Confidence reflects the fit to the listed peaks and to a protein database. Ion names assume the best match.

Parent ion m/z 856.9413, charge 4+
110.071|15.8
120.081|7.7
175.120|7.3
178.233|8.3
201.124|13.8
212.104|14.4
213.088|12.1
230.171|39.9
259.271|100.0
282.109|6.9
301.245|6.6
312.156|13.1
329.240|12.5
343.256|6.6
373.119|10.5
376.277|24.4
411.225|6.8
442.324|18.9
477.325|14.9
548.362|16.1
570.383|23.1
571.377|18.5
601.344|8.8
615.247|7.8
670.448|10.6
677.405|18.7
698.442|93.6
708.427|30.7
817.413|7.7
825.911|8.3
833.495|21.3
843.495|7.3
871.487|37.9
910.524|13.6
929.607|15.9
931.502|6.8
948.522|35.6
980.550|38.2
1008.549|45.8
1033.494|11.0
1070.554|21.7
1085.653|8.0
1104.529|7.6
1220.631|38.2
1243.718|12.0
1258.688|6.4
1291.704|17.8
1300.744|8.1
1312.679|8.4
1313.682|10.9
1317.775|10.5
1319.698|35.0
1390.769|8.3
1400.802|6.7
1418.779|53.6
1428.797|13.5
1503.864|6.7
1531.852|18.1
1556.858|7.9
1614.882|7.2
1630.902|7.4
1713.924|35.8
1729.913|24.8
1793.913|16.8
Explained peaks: Imm-H at 110.071, whole tag at 230.171, internal PDV at 312.156, b1 at 343.256, y1 at 376.277, internal PDVV at 411.225, b2 at 442.324, y2 at 477.325, y3 at 548.362, y4 at 677.405, b4 at 708.427, y6 at 833.495, a5 at 843.495, b5 at 871.487, a6 at 980.550, b6 at 1008.549, b8 at 1220.631, a9 at 1291.704, b9 at 1319.698, a10 at 1390.769, b10 at 1418.779, a11 at 1503.864, b11 at 1531.852, b12-CH4SO at 1614.882, b13-CH4SO at 1729.913, b13 at 1793.913
Peptide: [TMT6plex]-IVEHYHPDVVIM[Oxidation]DINM[Oxidation]PNVNGVEATK[TMT6plex], 0.90
PTMs: a TMT 6/10/11-plex tag on the N-terminus, oxidation on M12, oxidation on M16 and a TMT 6/10/11-plex tag on K26
Elemental formula: C145[13C]8H244N36[15N]2O46S2
Calculated mass: 3423.7572 Da
Intensity explained: 48%
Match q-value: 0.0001
Protein match: Transcriptional regulatory protein DegU (degU, P13800)
Residues: 44-69
Organism: Bacillus subtilis
Order not shown by the fragments: E3-H4, P7-D8, M12-D13, I14-N20, G21-V22
Likely also present: [TMT6plex]-K[TMT6plex]QNQQSAGQQGQFGTEFASETDAQQVR (4+), giving y1 at 175.120, y5 at 601.344, y9 at 1033.494, b5 at 1085.653, y10 at 1104.529, b7 at 1243.718, b8 at 1300.744, b9 at 1428.797, b10 at 1556.858

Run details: Taxon: Bacillus subtilis PY79. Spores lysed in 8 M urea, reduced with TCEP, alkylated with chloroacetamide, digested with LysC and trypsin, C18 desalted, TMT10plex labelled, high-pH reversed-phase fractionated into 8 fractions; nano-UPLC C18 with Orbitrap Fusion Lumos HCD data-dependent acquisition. Conditions of this sample: strain: PY79; material: mature spores; extract: high pH reversed-phase peptide fraction; fraction: 3. Protease used: trypsin.